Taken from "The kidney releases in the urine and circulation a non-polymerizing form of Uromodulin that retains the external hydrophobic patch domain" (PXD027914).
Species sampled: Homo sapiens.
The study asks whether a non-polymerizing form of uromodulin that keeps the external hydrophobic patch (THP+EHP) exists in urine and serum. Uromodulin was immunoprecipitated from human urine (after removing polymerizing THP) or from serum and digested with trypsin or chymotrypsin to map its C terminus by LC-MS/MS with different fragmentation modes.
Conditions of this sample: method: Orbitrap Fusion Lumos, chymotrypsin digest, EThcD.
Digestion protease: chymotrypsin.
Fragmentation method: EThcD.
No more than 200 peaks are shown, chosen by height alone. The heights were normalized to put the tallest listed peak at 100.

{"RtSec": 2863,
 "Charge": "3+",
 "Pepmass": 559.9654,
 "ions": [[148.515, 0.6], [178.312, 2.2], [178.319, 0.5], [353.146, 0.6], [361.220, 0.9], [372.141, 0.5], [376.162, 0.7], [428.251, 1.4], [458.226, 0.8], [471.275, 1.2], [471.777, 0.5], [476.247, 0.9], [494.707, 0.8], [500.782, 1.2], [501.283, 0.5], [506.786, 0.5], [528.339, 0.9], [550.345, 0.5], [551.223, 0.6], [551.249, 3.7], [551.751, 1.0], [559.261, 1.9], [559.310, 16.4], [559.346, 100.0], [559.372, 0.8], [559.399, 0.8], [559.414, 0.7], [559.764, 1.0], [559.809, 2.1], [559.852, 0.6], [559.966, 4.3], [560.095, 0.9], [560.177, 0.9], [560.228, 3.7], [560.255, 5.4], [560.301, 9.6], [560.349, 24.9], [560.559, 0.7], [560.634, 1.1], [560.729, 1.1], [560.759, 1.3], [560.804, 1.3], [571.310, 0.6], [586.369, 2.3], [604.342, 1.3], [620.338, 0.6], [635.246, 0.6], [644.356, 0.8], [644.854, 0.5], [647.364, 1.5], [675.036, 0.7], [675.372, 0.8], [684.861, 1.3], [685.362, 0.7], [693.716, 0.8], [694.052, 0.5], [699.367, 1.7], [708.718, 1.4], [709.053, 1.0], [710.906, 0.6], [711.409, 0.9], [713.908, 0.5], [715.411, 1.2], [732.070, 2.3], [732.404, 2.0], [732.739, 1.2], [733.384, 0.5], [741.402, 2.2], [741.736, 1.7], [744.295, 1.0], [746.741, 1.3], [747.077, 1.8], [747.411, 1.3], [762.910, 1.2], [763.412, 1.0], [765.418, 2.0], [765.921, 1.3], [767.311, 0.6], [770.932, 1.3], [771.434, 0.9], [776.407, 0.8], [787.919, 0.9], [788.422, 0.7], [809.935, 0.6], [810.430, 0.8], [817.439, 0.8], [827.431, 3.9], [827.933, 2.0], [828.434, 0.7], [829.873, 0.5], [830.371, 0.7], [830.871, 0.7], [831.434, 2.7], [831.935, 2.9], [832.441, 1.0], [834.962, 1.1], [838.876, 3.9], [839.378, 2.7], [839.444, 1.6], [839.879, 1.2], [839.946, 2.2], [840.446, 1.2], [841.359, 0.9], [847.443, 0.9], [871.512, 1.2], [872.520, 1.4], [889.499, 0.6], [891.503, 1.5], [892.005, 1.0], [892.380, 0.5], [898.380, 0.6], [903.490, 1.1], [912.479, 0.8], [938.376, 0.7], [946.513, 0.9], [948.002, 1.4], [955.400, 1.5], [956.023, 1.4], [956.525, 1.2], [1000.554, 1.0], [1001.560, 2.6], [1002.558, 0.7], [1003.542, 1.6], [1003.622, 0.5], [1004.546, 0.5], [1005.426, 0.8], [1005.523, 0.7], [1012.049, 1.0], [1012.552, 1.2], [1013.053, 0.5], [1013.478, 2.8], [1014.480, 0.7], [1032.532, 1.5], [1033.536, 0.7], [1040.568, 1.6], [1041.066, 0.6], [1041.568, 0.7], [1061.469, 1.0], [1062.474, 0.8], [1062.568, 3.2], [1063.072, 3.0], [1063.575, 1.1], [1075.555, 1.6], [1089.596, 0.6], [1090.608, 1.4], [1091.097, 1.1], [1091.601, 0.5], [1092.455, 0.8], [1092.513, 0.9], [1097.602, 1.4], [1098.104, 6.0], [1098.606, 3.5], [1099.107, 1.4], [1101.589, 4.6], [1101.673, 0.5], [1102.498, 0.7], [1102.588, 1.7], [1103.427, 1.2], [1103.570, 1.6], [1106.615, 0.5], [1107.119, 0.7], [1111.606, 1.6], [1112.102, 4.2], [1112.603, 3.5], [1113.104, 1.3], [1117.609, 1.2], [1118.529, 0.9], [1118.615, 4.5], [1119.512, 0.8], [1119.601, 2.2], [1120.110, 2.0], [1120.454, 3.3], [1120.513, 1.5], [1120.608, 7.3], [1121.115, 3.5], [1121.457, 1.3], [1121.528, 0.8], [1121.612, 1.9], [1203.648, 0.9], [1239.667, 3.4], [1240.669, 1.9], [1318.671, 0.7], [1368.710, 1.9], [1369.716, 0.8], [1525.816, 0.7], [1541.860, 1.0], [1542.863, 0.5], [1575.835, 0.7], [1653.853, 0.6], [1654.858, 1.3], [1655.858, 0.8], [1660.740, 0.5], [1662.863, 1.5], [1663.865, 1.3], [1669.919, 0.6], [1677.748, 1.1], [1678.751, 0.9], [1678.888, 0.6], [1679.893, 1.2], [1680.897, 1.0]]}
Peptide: SQKDKEVAERVLEF
Chance of being right: 0.90
PTMs: none | Formula: C73H120N20O25 | Error: +0.6 ppm | Explained intensity: 7% | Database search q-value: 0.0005 | Source protein: Klotho (KL, Q9UEF7) | Taxon: Homo sapiens | Neutral mass: 1676.874 Da
Assigned peaks: 361.220 -> c3 | 476.247 -> c4 | 559.966 -> precursor+++ | 604.342 -> c5 | 644.356 -> c11++ | 644.854 -> c11++ isotope | 647.364 -> z5 | 733.384 -> c6 | 765.418 -> c13++ | 765.921 -> c13++ isotope | 776.407 -> z6 | 787.919 -> z13++ | 788.422 -> z13++ isotope | 839.444 -> precursor++ | 839.946 -> precursor++ isotope | 840.446 -> precursor++ 2nd isotope | 847.443 -> z7 | 903.490 -> c8 | 946.513 -> z8 | 1032.532 -> c9 | 1033.536 -> c9 isotope | 1075.555 -> z9 | 1203.648 -> z10 | 1318.671 -> z11 | 1575.835 -> z13+H
Likely co-fragmented peptide: GGGGFGGGGYGGGY/2 at m/z 560.23, with 353.146 -> y4 | 376.162 -> b5 | 744.295 -> y9 | 767.311 -> b10 | 938.376 -> b13